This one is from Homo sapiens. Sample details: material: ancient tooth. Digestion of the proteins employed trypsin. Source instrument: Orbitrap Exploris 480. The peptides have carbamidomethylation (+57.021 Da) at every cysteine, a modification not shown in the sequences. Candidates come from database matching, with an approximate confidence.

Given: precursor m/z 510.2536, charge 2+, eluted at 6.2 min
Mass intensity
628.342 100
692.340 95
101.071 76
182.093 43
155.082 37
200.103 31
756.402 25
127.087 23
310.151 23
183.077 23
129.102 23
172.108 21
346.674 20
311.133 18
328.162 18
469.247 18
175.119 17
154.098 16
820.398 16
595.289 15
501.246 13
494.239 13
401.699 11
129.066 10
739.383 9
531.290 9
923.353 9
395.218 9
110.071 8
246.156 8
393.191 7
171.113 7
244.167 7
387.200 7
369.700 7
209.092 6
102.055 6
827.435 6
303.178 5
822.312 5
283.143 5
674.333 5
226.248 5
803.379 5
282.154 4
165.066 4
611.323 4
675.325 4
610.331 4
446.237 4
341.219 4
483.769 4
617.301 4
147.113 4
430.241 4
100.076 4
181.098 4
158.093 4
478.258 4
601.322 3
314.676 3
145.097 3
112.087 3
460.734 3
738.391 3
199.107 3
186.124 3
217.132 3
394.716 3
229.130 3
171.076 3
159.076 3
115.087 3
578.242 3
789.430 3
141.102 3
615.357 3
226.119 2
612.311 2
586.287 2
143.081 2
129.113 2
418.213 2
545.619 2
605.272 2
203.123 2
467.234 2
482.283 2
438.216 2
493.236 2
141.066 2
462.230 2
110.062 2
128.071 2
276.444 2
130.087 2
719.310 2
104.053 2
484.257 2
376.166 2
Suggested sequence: QAQPTTM[Oxidation]AR 90%
PTMs: oxidation on M7; Elemental formula: C40H70N14O15S; Theoretical neutral mass: 1018.4866 Da; Precursor mass error: +5.9 ppm; Share of listed intensity explained: 66%; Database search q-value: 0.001; Protein: Kappa-casein (CSN3, P02668); Protein's organism: Bos taurus; Observed mass: 1018.493 Da
What each peak is: 628.342 y6-CH4SO+; 692.340 y6+; 101.071 a1+; 182.093 b2-H2O+; 200.103 b2+; 756.402 y7-CH4SO+; 310.151 b3-H2O+; 183.077 b2-NH3+; 172.108 a2+; 346.674 y6++; 311.133 b3-NH3+; 328.162 b3+; 175.119 y1+; 820.398 y7+; 595.289 y5+; 501.246 precursor-H2O++; 494.239 y4+; 401.699 y7-H2O++; 531.290 y5-CH4SO+; 246.156 y2+; 393.191 y3+; 171.113 internal PT-CO; 827.435 y8-CH4SO+; 674.333 y6-H2O+; 803.379 y7-NH3+; 430.241 y4-CH4SO+; 181.098 internal PT-H2O; 158.093 y1-NH3+; 314.676 y6-CH4SO++; 112.087 imm R-NH3; 199.107 internal PT; 229.130 y2-NH3+; 226.119 internal QP; 129.113 imm R; 104.053 imm M; 376.166 y3-NH3+